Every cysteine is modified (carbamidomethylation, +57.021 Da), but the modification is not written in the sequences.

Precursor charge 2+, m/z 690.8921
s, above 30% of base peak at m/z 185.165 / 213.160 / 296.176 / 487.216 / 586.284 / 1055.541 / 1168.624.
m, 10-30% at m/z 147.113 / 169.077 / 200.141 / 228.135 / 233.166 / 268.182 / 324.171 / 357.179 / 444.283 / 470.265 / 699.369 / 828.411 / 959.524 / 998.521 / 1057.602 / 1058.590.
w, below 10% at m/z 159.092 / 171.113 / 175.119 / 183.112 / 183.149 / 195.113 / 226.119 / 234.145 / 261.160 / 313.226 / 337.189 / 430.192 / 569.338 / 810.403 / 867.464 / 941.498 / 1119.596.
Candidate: LVLGGLEIVGD[Dehydrated]DAK - 50% / LVLGGLEIVGDD[Dehydrated]AK - 35%
Too few site-determining ions to place the modification firmly.
Precursor neutral mass: 1379.770 Da
Assignments (best match):
y1	147.11
LG internal	171.11
a2	185.17
y2-H2O	200.14
b2	213.16
LGG internal	228.14
GGLE internal	357.18
y4	430.19
y5	487.22
y6	586.28
y7	699.37
y8-H2O	810.40
y8	828.41
y9	941.50
y10	998.52
y11	1055.54
y12	1168.62

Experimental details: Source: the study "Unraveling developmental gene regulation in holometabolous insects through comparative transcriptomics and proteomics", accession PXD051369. This sample is of Bombyx mori origin. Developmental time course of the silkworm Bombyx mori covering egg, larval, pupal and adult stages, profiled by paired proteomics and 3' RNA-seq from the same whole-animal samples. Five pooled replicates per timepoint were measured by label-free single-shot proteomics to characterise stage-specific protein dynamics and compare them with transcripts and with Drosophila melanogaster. Experimental condition: material: whole animal; time: pupa, day 3 post-pupation; stage: pupa. Digestion protease: trypsin. Instrument = Orbitrap Exploris 480; fragmentation = HCD.